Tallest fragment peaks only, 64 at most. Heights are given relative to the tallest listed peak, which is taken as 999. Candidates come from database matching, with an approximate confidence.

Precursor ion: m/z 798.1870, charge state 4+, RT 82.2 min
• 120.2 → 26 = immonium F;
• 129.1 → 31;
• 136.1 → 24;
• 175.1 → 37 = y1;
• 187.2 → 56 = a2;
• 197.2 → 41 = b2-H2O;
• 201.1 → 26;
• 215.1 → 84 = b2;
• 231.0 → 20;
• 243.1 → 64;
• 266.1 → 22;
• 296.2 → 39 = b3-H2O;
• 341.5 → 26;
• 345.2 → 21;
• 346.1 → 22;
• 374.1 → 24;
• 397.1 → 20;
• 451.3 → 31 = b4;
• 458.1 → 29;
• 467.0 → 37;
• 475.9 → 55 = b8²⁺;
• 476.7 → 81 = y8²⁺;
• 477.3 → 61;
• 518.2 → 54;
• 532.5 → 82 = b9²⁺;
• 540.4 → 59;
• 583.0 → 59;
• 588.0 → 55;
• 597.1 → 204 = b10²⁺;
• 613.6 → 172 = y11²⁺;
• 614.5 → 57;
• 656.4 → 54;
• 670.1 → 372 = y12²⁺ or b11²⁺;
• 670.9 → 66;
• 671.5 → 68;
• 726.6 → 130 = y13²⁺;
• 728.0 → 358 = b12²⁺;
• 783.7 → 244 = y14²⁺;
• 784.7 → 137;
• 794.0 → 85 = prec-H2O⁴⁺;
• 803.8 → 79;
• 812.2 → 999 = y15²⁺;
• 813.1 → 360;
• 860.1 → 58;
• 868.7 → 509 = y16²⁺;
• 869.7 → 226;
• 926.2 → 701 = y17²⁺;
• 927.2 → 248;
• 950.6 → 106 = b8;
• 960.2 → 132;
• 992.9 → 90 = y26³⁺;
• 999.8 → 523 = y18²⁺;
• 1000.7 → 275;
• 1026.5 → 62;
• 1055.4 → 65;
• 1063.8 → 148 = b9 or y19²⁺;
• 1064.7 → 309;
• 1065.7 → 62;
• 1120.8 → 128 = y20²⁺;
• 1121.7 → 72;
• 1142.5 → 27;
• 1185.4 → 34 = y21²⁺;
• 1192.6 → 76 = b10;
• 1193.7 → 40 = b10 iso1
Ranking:
1. ITVHKELELEFDLGNLLASDRNPPTVLR (prob. 0.99)
PTMs: none; Elemental formula: C142H233N39O44; Monoisotopic mass: 3188.7194 Da; Share of listed intensity explained: 64%; Bond coverage: 14 of 27; From protein: Ribosome biogenesis regulatory protein homolog (Rrs1, Q9CYH6); Position in protein: 24-51; Order not shown by the fragments: I1-T2, V3-H4, K5-L7, A18-D20, R21-L27

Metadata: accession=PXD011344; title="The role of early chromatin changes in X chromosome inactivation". Sample organism: Mus musculus. Sample details: strain: TX1072 female embryonic stem cell line or derived clone; material: embryonic stem cell nuclear extract; extract: anti-FLAG immunoprecipitation, on-bead digest. Protein digestion was performed with trypsin. Fragmentation was carried out by HCD, with Orbitrap Fusion as the instrument. Expect fragment mass errors of up to 0.5 m/z.